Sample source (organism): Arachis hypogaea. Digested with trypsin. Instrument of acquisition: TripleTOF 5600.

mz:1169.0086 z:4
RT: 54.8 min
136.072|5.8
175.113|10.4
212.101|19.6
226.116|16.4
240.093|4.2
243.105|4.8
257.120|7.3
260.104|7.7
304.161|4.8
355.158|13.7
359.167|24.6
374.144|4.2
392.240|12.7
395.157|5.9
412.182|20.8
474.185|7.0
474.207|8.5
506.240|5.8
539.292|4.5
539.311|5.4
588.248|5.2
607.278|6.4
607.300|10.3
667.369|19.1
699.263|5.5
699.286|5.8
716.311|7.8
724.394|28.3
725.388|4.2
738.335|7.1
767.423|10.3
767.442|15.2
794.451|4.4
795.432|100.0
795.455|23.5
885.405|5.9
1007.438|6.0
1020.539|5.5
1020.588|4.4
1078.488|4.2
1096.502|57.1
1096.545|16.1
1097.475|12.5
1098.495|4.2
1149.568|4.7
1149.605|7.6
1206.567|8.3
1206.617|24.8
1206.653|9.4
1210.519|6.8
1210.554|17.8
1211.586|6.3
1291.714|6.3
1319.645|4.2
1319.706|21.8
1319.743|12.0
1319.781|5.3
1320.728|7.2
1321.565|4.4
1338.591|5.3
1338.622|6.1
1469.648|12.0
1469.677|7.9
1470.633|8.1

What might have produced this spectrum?
* [+304.2054]-SFQGAPQEGIPNFDNQQYYQTMQQVMQNPNFMTMAER: very strong, 99%

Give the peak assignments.
b5	795.432
y9	1096.502
b4	724.394
b9	1206.617
b10	1319.706
int PQEG	412.182
int PN	212.101
b3	667.369
b1	392.240
y12	1469.648
int MQ	260.104
y6	738.335
y10	1210.519
y5	607.278
y7	885.405
y4	506.240
b7	1020.539
b2	539.311
y11	1338.591
y2	304.161
b8	1149.568
y11-NH3	1321.565
y9-H2O	1078.488